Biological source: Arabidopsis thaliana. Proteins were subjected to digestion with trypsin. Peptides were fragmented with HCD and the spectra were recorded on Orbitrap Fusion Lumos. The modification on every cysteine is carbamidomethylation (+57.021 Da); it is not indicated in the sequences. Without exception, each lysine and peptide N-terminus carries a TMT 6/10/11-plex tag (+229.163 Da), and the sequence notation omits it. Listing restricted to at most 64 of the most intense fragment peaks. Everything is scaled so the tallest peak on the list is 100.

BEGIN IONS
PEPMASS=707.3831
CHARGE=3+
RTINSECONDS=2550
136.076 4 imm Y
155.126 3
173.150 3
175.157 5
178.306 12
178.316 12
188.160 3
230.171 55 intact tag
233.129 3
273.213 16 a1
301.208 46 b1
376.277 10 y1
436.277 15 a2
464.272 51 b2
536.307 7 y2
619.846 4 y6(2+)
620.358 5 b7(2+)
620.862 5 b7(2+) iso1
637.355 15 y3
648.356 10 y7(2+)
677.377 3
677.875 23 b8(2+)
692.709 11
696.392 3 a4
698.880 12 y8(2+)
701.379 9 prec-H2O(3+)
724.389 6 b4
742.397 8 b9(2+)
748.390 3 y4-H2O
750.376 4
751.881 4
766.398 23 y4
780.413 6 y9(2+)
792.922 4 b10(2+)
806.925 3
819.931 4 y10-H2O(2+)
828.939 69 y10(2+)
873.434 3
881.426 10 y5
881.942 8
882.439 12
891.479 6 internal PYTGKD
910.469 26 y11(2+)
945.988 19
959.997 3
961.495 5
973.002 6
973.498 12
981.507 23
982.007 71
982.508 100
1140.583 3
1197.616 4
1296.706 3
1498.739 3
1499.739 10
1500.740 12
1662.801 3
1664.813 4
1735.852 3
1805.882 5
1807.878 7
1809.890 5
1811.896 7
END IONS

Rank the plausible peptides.
1. AYPYTGKDETCK	secure

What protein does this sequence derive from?
Thiol protease aleurain (ALEU, Q8H166), residues 228 to 239 (not unique: other genes encoding it, 1).